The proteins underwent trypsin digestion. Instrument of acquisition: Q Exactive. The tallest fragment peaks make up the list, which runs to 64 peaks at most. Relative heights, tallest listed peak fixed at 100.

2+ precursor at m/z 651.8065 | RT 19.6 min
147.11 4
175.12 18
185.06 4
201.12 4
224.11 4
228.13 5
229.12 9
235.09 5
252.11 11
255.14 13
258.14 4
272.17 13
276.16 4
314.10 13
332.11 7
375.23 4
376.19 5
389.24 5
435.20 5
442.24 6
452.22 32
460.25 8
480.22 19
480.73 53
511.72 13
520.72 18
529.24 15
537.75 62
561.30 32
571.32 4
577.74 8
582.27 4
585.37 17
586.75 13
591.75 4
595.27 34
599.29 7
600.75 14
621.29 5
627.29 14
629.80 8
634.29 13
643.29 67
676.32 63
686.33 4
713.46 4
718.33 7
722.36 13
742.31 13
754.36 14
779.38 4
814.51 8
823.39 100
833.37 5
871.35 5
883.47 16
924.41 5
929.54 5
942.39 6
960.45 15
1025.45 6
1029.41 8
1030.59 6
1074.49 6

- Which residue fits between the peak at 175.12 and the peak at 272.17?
  Delta = 97.05; match: proline (P) (residue mass 97.05).

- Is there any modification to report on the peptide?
  No modifications to list.

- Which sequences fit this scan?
  LDNHFDTSTPR
ID confidence: very strong
Other contenders: none close

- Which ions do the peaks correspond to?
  {"175.12": "y1 +R", "272.17": "y2 +P", "460.25": "y4 +ST", "561.30": "y5 +T", "676.32": "y6 +D", "823.39": "y7 +F", "960.45": "y8 +H", "480.73": "y8^2", "1074.49": "y9 +N", "537.75": "y9^2", "595.27": "y10^2 +D", "229.12": "b2 +LD", "480.22": "b4 +NH", "627.29": "b5 +F", "742.31": "b6 +D", "255.14": "y2-17", "442.24": "y4-18", "529.24": "y9-17^2", "586.75": "y10-17^2", "201.12": "a2", "452.22": "a4", "599.29": "a5", "643.29": "p-17^2", "224.11": "int NH-28", "252.11": "int NH"}

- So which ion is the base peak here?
  m/z 823.39 is labelled y7, which refers to the last 7 residues (FDTSTPR), charge 1+.

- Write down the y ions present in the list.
  y1, y2, y4, y5, y6, y7, y8, y9 and y10.

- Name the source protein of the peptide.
  Protein IQ-DOMAIN 14 (IQD14, Q8LPG9), residues 511 to 521; number of other genes with the same peptide: 3.